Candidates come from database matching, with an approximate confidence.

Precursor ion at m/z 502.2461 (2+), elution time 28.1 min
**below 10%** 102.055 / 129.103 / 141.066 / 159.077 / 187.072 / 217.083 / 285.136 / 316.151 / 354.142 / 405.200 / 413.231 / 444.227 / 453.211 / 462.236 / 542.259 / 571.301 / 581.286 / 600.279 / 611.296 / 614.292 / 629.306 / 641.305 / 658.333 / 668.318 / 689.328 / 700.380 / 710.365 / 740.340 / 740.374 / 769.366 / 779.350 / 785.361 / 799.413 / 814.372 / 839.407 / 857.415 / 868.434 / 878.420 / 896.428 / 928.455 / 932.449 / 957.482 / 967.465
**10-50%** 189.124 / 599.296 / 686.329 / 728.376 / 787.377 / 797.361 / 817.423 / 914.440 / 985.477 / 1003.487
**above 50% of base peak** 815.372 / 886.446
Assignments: y(2) = 189.124, y(4) = 405.200, y(5) = 542.259, y(6) = 689.328, y(7) = 817.423, b(2) = 187.072, b(4) = 462.236, b(5) = 599.296, b(6) = 686.329, b(7) = 815.372, b(8) = 914.440, y(7)-H2O = 799.413, y(8)-H2O = 928.455, b(4)-H2O = 444.227, b(5)-H2O = 581.286, b(6)-H2O = 668.318, b(7)-H2O = 797.361, b(8)-H2O = 896.428, a(2) = 159.077, a(5) = 571.301, a(6) = 658.333, a(7) = 787.377, a(8) = 886.446, precursor = 1003.487, int. SE = 217.083, int. FH = 285.136, int. SEV = 316.151, int. HSE = 354.142, int. KFH = 413.231, int. HSEV = 453.211, imm. E = 102.055
Proposed peptides:
1) GEKFHSEVA (prob. 99%)
Elemental formula: C44H66N12O15; Monoisotopic mass: 1002.4771 Da; Mass error: +0.6 ppm; Backbone bonds with an ion: 7 of 8; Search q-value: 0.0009; Observed mass: 1002.478 Da; Order not shown by the fragments: G1-E2

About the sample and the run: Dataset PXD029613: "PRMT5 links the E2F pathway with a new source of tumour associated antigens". Sample organism: Homo sapiens. Sample conditions: strain: HCT116; material: colon cancer cells. Note that the peptides were measured with no protease digestion. Data acquired on Orbitrap Fusion Lumos.